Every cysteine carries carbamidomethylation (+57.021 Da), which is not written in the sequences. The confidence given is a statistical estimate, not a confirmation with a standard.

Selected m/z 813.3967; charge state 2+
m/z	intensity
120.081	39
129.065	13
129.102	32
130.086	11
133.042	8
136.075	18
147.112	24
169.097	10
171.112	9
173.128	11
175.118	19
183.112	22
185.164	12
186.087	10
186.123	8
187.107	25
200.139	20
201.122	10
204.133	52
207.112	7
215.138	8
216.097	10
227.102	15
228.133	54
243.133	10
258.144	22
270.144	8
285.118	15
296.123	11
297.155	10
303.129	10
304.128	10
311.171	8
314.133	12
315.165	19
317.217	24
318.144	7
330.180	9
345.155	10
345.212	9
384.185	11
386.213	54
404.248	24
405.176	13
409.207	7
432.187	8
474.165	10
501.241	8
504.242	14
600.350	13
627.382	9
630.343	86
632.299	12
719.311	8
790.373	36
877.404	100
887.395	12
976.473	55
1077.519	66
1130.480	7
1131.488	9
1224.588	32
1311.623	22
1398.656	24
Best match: GAVSSFTVSCPESIGK
Est. probability: 99%
Alternative assignments: none in contention
Molecular formula: C69H112N18O25S
Theoretical neutral mass: 1624.7767 Da
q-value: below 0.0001
From protein: Arachidonate 12-lipoxygenase, 12R-type-like (LOC115592157, A0A671WZH0)
Taxon: Sparus aurata
Neutral mass: 1624.779 Da
Order not fixed by the main ion series: G1-A2, P11-E12
Peak labels: [(120.081, "imm. F"), (129.065, "b2"), (129.102, "y1-H2O"), (130.086, "y1-NH3"), (133.042, "imm. C(cam)"), (147.112, "y1"), (171.112, "internal AV"), (173.128, "internal TV-CO"), (183.112, "internal TV-H2O"), (186.123, "y2-H2O"), (187.107, "y2-NH3"), (200.139, "a3"), (201.122, "internal TV"), (204.133, "y2"), (227.102, "internal PE"), (228.133, "b3"), (258.144, "internal AVS"), (296.123, "internal PES-H2O"), (297.155, "b4-H2O"), (314.133, "internal PES"), (315.165, "b4"), (317.217, "y3"), (384.185, "b5-H2O"), (404.248, "y4"), (474.165, "internal SCPE"), (630.343, "y6"), (632.299, "b7-H2O"), (790.373, "y7"), (877.404, "y8"), (976.473, "y9"), (1077.519, "y10"), (1224.588, "y11"), (1311.623, "y12"), (1398.656, "y13")]

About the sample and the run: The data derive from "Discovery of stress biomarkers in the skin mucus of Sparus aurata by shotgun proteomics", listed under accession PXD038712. The sample was sourced from Sparus aurata. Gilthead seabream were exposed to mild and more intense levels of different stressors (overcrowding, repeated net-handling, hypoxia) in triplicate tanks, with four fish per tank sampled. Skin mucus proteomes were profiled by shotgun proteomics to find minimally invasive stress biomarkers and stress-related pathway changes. The sample: material: skin mucus; treatment: hypoxia. The digest was prepared with trypsin. Instrument: Q Exactive.